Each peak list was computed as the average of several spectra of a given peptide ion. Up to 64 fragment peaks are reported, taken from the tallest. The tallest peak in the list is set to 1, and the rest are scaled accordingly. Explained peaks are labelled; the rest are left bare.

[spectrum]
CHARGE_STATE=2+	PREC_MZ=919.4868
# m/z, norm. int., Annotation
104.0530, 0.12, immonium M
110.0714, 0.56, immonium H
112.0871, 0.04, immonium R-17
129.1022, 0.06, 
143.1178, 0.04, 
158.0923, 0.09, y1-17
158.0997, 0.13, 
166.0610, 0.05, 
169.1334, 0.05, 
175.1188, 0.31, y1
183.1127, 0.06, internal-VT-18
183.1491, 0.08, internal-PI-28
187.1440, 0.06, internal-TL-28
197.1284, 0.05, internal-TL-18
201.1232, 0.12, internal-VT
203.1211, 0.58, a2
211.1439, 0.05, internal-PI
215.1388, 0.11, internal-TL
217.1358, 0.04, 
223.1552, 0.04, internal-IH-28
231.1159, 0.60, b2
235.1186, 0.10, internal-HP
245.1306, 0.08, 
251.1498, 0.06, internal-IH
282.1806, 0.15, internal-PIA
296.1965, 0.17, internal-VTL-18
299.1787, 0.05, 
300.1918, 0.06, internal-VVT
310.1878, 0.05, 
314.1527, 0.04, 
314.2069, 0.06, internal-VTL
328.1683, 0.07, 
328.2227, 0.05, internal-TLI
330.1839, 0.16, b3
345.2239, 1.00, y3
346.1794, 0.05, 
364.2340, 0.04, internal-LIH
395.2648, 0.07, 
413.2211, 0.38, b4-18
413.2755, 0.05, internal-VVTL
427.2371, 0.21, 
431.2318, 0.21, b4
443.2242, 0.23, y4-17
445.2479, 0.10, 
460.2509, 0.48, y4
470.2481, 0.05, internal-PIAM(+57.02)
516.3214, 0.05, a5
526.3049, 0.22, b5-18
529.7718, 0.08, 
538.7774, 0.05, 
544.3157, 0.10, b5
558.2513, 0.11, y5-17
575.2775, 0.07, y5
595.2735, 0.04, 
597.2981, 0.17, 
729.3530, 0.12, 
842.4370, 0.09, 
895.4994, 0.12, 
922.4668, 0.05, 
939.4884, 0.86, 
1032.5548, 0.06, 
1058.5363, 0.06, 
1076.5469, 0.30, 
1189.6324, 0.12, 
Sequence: MVVTLIHPIAM(+57.02)DDGLR (prob. 60%); MVVTLIH(+57.02)PIAMDDGLR (prob. 40%)

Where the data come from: The sample was prepared from Escherichia coli. These are HCD spectra.